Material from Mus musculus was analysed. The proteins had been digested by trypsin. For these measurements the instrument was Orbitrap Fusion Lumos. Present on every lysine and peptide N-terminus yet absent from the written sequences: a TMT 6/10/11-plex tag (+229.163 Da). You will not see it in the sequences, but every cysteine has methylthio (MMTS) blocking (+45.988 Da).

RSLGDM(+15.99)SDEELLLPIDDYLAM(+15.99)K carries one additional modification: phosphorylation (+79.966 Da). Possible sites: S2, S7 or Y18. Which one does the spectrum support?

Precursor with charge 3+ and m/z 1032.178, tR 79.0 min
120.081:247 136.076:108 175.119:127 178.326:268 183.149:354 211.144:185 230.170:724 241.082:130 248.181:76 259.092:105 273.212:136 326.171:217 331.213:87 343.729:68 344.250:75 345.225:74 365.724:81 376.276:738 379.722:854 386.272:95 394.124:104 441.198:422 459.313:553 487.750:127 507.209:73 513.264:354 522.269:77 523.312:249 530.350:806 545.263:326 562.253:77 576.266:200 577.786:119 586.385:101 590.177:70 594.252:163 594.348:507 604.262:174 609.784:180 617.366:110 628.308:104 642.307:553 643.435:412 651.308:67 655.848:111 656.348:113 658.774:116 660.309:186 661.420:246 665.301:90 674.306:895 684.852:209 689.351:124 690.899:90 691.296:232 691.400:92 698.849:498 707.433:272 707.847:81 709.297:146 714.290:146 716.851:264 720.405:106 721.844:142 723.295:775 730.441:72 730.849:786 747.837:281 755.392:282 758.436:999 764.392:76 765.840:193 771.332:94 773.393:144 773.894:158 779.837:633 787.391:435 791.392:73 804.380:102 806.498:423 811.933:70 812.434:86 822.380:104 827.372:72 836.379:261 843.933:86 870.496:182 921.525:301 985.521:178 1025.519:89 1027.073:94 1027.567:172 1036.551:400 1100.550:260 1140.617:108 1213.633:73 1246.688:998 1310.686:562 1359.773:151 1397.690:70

The modified residue is S7: RSLGDM(+15.99)S(+79.97)DEELLLPIDDYLAM(+15.99)K. With the modification on S7 there is a fit to b5++ at 379.722, b3 at 586.385 and b5 at 758.436; with it on S2 there is not. Looking at b10++ at 723.295, b11++ at 779.837 and y9 at 1310.686, the match is with S7, not with Y18.

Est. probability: 99%
Fragment assignments: 136.08: imm. Y | 183.15: internal LP-CO | 211.14: internal LP | 230.17: tag ion | 241.08: internal EE-H2O | 259.09: internal EE | 326.17: internal PID | 376.28: y1 | 379.72: b5++ | 386.27: b1 | 394.12: internal DDY | 441.20: internal PIDD | 459.31: y2-CH4SO | 487.75: b7-H3PO4++ | 507.21: internal IDDY | 523.31: y2 | 530.35: y3-CH4SO | 545.26: b8-H3PO4++ | 586.39: b3 | 594.25: b8++ | 594.35: y3 | 604.26: internal PIDDY | 609.78: b9-H3PO4++ | 643.44: y4-CH4SO | 655.85: y9++ | 656.35: y9++ isotope | 658.77: b9++ | 674.31: b10-H3PO4++ | 707.43: y4 | 714.29: b10-H2O++ | 723.30: b10++ | 730.44: a5 | 730.85: b11-H3PO4++ | 758.44: b5 | 779.84: b11++ | 787.39: b12-H3PO4++ | 806.50: y5-CH4SO | 827.37: b12-H2O++ | 836.38: b12++ | 843.93: b13-H3PO4++ | 870.50: y5 | 921.53: y6-CH4SO | 985.52: y6 | 1036.55: y7-CH4SO | 1100.55: y7 | 1213.63: y8 | 1246.69: y9-CH4SO | 1310.69: y9 | 1359.77: y10-CH4SO